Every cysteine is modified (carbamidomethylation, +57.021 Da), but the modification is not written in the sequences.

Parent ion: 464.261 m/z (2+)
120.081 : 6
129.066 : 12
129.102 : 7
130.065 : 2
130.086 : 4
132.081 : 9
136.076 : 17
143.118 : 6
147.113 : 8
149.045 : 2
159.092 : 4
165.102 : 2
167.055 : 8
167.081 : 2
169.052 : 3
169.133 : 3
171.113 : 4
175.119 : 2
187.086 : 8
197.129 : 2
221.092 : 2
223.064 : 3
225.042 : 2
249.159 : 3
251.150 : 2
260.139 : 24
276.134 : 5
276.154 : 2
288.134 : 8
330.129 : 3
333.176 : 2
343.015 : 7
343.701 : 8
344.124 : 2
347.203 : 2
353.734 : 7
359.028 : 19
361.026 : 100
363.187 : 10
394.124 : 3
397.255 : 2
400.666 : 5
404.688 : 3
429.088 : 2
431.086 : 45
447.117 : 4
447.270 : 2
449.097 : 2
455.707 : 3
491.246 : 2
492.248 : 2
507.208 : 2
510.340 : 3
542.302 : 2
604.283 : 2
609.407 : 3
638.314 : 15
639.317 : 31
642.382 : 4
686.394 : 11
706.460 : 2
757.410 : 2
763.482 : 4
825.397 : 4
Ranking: {"GLDPVIADK": "90%"}
Modified residues: none | Theoretical neutral mass: 926.5073 Da | Share of listed intensity explained: 8% | Bonds covered: 4 of 8 | Stretches of unproven order: G1-L2, P4-I6, A7-D8
Fragment annotation:
129.102,y1-H2O
130.086,y1-NH3
143.118,a2
147.113,y1
171.113,b2
333.176,y3
642.382,y6
757.410,y7
Likely also present: YGPVLHIK [z=2] - b2 221.092, y3 397.255, y4 510.340, y5 609.407, y6 706.460, y7 763.482

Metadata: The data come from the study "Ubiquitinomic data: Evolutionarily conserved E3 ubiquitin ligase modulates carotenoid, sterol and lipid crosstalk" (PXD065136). The sample was taken from Phaffia rhodozyma. Sample conditions: strain: CBS 6938; material: cells; time: 12 h culture; extract: K-ε-GG ubiquitin remnant peptide enrichment. Protein cleavage by trypsin. Precursors were fragmented using HCD; instrument: Q Exactive HF-X.